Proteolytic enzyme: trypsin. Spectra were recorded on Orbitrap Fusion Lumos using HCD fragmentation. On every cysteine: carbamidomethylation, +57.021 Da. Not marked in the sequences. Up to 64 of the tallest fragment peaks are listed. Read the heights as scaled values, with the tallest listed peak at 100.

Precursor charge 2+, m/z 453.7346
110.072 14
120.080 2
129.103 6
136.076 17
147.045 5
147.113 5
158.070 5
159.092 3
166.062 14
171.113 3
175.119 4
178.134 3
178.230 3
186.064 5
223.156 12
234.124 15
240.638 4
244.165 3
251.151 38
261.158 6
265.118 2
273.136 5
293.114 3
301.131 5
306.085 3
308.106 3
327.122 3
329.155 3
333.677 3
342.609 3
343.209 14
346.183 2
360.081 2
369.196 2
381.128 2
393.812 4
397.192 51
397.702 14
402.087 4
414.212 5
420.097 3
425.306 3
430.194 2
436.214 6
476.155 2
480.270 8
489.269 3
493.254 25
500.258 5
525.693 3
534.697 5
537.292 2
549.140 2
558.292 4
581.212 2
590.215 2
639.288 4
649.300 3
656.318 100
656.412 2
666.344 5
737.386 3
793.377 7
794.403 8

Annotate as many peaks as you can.
175.12 y_1, 346.18 y_3, 493.25 y_4, 656.32 y_5, 793.38 y_6, 397.19 y_6++, 251.15 b_2, 414.21 b_3, 329.16 y_3-NH3, 639.29 y_5-NH3, 223.16 a_2, 273.14 int. HY-CO, 301.13 int. HY, 110.07 imm(H), 120.08 imm(F), 136.08 imm(Y)

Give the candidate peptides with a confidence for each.
LHYFNGR
P(correct): 0.99